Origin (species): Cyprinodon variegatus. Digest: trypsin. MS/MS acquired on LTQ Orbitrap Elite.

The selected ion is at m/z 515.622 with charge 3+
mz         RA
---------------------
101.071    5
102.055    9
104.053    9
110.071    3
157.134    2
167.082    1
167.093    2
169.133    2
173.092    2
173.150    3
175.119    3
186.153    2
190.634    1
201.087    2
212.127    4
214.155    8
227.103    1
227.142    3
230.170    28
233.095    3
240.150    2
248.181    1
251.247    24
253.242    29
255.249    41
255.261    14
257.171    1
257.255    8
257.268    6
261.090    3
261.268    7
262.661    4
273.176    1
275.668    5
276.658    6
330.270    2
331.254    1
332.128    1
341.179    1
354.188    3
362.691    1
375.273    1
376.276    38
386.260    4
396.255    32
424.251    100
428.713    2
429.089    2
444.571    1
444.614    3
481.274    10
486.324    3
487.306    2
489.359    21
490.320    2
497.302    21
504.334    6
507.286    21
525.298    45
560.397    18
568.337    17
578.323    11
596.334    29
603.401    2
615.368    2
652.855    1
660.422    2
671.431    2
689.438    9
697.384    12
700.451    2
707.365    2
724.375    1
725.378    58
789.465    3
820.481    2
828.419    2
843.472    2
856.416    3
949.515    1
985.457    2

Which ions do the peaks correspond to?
[(376.276, "y1"), (489.359, "y2"), (560.397, "y3"), (689.438, "y4"), (820.481, "y5"), (949.515, "y6"), (424.251, "b1"), (525.298, "b2"), (596.334, "b3"), (725.378, "b4"), (856.416, "b5"), (428.713, "b5²⁺"), (985.457, "b6"), (671.431, "y4-H2O"), (507.286, "b2-H2O"), (578.323, "b3-H2O"), (707.365, "b4-H2O"), (354.188, "b4-H2O²⁺"), (396.255, "a1"), (497.302, "a2"), (568.337, "a3"), (697.384, "a4"), (828.419, "a5"), (173.092, "internal TA"), (201.087, "internal AE"), (233.095, "internal EM-CO"), (261.090, "internal EM"), (332.128, "internal AEM"), (102.055, "imm. E"), (104.053, "imm. M"), (110.071, "imm. H"), (230.170, "tag ion")]

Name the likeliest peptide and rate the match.
(tmt)-H(cam)TAEMEALK(tmt) - 90%